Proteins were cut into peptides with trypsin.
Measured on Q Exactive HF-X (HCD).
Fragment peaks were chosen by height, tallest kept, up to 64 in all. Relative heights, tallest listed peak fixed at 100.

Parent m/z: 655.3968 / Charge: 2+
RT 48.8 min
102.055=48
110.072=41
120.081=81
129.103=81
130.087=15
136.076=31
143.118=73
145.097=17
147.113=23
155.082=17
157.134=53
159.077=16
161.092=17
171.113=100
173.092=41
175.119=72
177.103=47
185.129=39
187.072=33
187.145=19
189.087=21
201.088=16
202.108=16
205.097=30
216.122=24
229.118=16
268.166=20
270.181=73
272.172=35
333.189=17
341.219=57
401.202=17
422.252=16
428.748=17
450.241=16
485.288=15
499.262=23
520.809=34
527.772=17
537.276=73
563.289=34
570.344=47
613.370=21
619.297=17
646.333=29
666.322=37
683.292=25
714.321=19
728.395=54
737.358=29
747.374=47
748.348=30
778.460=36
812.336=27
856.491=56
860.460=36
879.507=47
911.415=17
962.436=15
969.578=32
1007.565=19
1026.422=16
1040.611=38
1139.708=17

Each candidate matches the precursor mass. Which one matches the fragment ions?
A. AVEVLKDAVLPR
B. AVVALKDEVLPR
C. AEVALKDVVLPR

The peptide is AVVALKDEVLPR (B). The b and y ions that match come to 4 for A, 14 for B and 3 for C.

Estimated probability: 0.99
Explained peaks:
* 175.12 = y1
* 272.17 = y2
* 613.37 = y5
* 728.40 = y6
* 856.49 = y7
* 428.75 = y7^2+
* 969.58 = y8
* 485.29 = y8^2+
* 1040.61 = y9
* 520.81 = y9^2+
* 570.34 = y10^2+
* 171.11 = b2
* 270.18 = b3
* 341.22 = b4
* 143.12 = a2
* 102.06 = Imm-E
Probably mixed in: GFVGSHEPVGEEAEGFASR (3+, m/z 654.64): b2 205.10, y3 333.19, y5 537.28, y6 666.32, b7 714.32, y7 737.36